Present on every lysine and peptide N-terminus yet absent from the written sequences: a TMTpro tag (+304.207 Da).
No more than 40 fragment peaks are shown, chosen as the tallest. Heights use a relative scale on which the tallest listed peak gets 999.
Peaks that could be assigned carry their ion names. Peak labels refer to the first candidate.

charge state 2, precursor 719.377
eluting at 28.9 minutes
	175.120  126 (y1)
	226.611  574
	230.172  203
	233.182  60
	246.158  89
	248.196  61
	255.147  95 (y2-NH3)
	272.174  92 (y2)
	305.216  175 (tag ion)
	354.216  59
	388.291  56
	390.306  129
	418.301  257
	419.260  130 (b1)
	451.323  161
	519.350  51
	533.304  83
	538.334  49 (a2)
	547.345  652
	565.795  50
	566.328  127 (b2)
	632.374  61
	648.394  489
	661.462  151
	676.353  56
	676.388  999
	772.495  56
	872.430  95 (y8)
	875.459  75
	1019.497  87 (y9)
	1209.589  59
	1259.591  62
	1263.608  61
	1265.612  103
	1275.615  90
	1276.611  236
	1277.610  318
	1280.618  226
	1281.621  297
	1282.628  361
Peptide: NFPNSTNSPR
Reliability: high, 90%
Calculated monoisotopic mass: 1436.7333 Da; Share of listed intensity explained: 14%; Bond coverage: 4 of 9; Taxon: Mus musculus; Order not fixed by the main ion series: P3-S8

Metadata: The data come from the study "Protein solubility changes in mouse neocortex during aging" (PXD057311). Sample origin: Mus musculus. Experimental condition: run type: fraction series; material: neocortex; fraction: basic pH fraction 64. The digesting enzyme was trypsin. Instrument: Orbitrap Exploris 480, HCD.